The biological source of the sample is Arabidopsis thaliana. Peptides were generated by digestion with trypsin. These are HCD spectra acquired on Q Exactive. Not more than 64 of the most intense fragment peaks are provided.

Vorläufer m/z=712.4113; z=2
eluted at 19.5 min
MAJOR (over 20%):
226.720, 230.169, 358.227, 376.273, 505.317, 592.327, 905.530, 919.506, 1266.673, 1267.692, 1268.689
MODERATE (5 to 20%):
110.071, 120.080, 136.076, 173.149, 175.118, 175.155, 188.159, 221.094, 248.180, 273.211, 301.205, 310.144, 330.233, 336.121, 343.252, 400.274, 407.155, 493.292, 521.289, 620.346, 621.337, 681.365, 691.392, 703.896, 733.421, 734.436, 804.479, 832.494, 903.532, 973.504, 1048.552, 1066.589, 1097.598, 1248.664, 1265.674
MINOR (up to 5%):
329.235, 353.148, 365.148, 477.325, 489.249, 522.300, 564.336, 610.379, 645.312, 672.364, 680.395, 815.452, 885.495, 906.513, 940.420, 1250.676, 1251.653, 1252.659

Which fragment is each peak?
[(376.273, "y(1) +K(+229.16)"), (505.317, "y(2) +E"), (620.346, "y(3) +D"), (733.421, "y(4) +L"), (832.494, "y(5) +V"), (903.532, "y(6) +A"), (1066.589, "y(7) +Y"), (358.227, "b(1) +(+229.16)-Q"), (521.289, "b(2) +Y"), (592.327, "b(3) +A"), (691.392, "b(4) +V"), (804.479, "b(5) +L"), (919.506, "b(6) +D"), (1048.552, "b(7) +E"), (330.233, "a(1)"), (493.292, "a(2)"), (564.336, "a(3)"), (703.896, "p-NH3++"), (136.076, "imm. Y"), (230.169, "whole tag"), (522.300, "b(2) isotope"), (734.436, "y(4) isotope")]

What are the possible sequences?
(+229.16)-QYAVLDEK(+229.16) - 99%

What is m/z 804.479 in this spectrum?
m/z 804.479 is identified as b(5), representing the first 5 residues (QYAVL), charge 1+.